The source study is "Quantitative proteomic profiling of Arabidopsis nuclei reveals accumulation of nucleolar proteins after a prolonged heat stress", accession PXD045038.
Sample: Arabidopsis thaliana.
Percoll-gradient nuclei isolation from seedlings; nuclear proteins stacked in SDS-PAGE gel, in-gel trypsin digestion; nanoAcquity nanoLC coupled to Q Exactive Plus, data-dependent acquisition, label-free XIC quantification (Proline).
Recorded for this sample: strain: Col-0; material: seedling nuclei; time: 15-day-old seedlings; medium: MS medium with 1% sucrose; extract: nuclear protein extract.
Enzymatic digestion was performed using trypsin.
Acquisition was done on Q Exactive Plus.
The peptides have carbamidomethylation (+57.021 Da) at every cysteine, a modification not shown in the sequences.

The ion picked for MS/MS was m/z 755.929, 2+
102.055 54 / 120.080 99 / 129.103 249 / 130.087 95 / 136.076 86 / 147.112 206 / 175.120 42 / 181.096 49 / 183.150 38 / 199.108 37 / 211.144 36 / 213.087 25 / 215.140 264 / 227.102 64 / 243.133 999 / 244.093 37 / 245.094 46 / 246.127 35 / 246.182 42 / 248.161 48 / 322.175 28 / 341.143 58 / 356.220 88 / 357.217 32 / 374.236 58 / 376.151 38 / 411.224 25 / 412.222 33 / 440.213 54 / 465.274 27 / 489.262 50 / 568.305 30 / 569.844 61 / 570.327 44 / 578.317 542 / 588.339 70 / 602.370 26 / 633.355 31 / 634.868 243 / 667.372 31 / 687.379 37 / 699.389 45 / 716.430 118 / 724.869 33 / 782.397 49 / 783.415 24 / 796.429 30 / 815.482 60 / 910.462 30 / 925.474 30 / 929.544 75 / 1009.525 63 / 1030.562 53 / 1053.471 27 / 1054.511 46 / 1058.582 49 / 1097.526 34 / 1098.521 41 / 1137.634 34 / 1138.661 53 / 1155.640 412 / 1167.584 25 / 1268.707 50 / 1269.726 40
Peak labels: [(147.112, "y1 +K"), (246.182, "y2 +V"), (374.236, "y3 +Q"), (489.262, "y4 +D"), (588.339, "y5 +V"), (716.430, "y6 +K"), (929.544, "y8 +NV"), (465.274, "y8++"), (1058.582, "y9 +E"), (1155.640, "y10 +P"), (578.317, "y10++"), (1268.707, "y11 +L"), (634.868, "y11++"), (699.389, "y12++ +E"), (243.133, "b2 +IE"), (356.220, "b3 +L"), (1137.634, "b10"), (129.103, "y1-H2O"), (130.087, "y1-NH3"), (357.217, "y3-NH3"), (570.327, "y5-H2O"), (215.140, "a2"), (183.150, "internal-LP-CO"), (199.108, "internal-PE-CO"), (211.144, "internal-LP"), (227.102, "internal-PE"), (244.093, "internal-EN"), (341.143, "internal-PEN"), (440.213, "internal-PENV"), (568.305, "internal-PENVK"), (102.055, "imm(E)")]
Peptide: IELPENVKVDQVK
Estimated probability: 99%
PTMs: none | Formula: C67H115N17O22 | Monoisotopic mass: 1509.8403 Da | Measured neutral mass: 1509.843 Da